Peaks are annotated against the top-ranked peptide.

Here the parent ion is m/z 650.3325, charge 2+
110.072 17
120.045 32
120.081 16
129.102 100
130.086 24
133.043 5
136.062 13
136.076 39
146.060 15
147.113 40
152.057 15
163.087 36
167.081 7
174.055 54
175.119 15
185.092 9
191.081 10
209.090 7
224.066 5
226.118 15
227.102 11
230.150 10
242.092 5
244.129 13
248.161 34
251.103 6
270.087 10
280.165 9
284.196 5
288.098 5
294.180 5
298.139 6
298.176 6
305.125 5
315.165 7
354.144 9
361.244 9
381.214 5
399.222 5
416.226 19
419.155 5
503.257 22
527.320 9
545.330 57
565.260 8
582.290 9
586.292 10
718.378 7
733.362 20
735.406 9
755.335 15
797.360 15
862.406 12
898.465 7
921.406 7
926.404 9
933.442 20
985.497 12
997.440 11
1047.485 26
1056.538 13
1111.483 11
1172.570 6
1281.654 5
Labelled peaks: [(129.102, "y1-H2O+"), (130.086, "y1-NH3+"), (136.076, "imm Y"), (147.113, "y1+"), (226.118, "b2-H2O+"), (227.102, "b2-NH3+"), (230.150, "y2-H2O+"), (244.129, "b2+"), (248.161, "y2+"), (280.165, "PSL-H2O internal"), (298.139, "b3-NH3+"), (298.176, "PSL internal"), (315.165, "b3+"), (361.244, "y3+"), (399.222, "PSLT internal"), (527.320, "y5-H2O+"), (545.330, "y5+"), (565.260, "b5+"), (586.292, "y10++"), (718.378, "y6-NH3+"), (735.406, "y6+"), (755.335, "b6+"), (898.465, "y7+"), (921.406, "b8-H2O+"), (985.497, "y8+"), (1056.538, "y9+")]
Proposed sequence: KDASYW(kyn)PSLTK - 90%
Molecular formula: C59H90N14O19 | Theoretical neutral mass: 1298.6507 Da | Cleavages seen: 9 of 10 | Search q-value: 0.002 | Protein match: SFRICE_021755 (LOC118269919, A0A2H1WE07) | Position in protein: 86-96 | Protein's organism: Spodoptera frugiperda | Order not shown by the fragments: P7-S8

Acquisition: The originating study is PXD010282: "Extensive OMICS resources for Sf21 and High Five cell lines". The study's record names Spodoptera frugiperda and Trichoplusia ni. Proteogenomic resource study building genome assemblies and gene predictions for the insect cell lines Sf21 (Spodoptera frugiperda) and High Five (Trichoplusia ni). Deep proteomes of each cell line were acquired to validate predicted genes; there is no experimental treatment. Recorded for this sample: strain: Sf21; material: cells; extract: tryptic peptides, high pH reversed-phase prefractionated; method: MaxQuant Andromeda peak list, HCD FTMS. Protein cleavage by trypsin. Where isotope peaks gave a fragment's charge, it was converted to its singly charged m/z.